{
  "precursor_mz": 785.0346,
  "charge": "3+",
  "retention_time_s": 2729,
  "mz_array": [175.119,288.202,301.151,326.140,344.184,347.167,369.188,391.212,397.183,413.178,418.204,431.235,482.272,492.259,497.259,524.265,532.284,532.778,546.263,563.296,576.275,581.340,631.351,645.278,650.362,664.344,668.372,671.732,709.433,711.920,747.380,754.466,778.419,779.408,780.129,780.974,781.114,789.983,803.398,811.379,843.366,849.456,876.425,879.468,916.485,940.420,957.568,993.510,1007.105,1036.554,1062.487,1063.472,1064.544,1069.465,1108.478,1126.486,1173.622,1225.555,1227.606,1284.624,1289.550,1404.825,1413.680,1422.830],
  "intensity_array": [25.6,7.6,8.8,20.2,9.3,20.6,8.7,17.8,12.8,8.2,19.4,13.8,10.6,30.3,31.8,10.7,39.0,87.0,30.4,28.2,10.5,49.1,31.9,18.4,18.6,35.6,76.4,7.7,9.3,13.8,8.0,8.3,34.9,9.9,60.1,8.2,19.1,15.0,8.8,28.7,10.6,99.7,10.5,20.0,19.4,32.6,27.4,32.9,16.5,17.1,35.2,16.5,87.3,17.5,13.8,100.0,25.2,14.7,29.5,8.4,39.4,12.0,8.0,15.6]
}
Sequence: RPDIVSPGGNAYGEEM(ox)TATCLR
Estimated confidence: 99%
Modified residues: oxidation on M16
Chemical formula: C97H157N29O35S2
Precursor error: -0.8 ppm
Explained intensity: 61%
Bonds covered: 17 of 21
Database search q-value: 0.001
Source protein: Allophycocyanin alpha chain (apcA, Q01951)
Residues: 62-83
Identified fragments: y1 = 175.12, y2 = 288.20, b3 = 369.19, y3 = 391.21, y7-H2O^2+ = 397.18, b9-H2O^2+ = 431.24, b4 = 482.27, y4 = 492.26, b10^2+ = 497.26, b11-NH3^2+ = 524.27, b11^2+ = 532.78, y5 = 563.30, b5 = 581.34, y11^2+ = 645.28, b6-H2O = 650.36, y6 = 664.34, b6 = 668.37, y7-CH4SO = 747.38, y7 = 811.38, y16^2+ = 843.37, y8-CH4SO = 876.43, b9 = 879.47, y8 = 940.42, b10 = 993.51, a11 = 1036.55, y10-CH4SO = 1062.49, b11 = 1064.54, y9 = 1069.47, y10-H2O = 1108.48, y10 = 1126.49, y11-CH4SO = 1225.56, b12 = 1227.61, b13 = 1284.62, y11 = 1289.55, b14 = 1413.68

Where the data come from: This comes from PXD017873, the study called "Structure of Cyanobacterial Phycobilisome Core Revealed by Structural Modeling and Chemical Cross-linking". The sample analysed here came from Synechocystis sp. PCC 6803 substr. GT-S. The study aims to model the structure of the cyanobacterial phycobilisome core and its coupling to the photosystems. Isolated phycobilisome core preparations were cross-linked with an isotope-coded cross-linker, and the cross-links were identified by mass spectrometry. The cross-link restraints were combined with homology modeling. Recorded for this sample: treatment: BS3 chemical cross-linking. Cleavage enzyme: trypsin. Instrument used: Q Exactive HF.